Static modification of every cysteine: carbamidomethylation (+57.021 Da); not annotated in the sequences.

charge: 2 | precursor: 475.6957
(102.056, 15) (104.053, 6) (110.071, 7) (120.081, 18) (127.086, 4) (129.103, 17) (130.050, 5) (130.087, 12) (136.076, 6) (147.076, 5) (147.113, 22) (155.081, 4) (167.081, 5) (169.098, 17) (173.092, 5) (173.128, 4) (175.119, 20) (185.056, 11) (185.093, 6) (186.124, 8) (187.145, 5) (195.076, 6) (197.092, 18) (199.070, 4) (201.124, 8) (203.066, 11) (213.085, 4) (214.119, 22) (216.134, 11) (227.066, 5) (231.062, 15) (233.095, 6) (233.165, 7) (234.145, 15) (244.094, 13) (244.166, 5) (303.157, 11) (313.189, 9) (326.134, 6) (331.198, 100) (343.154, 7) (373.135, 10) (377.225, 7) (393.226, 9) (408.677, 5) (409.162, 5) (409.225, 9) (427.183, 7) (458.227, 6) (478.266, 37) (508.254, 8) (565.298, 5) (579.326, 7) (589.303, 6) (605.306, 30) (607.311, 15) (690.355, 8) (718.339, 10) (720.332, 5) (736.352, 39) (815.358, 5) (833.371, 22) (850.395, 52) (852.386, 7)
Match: DDDPDFAR, 98%
Mods: none
Mass error: -0.9 ppm
Explained intensity: 16%
Protein: DNA-directed RNA polymerase III subunit RPC1 (POLR3A, Q5ZL98)
Position in protein: 1092-1099
Precursor neutral mass: 949.377 Da
Stretches of unproven order: F6-A7
Peak annotations:
120.081: immonium F
175.119: y1+
203.066: a2+
231.062: b2+
303.157: y5++
393.226: y3+
508.254: y4+
605.306: y5+
720.332: y6+

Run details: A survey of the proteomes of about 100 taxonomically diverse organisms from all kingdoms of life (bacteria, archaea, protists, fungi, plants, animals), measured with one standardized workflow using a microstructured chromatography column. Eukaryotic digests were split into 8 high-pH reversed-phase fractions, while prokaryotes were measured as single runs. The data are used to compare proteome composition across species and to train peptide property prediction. The sample: organism: Gallus gallus; fraction: high-pH fraction 7. Protease: trypsin. MS2 spectra: HCD, acquired on Q Exactive.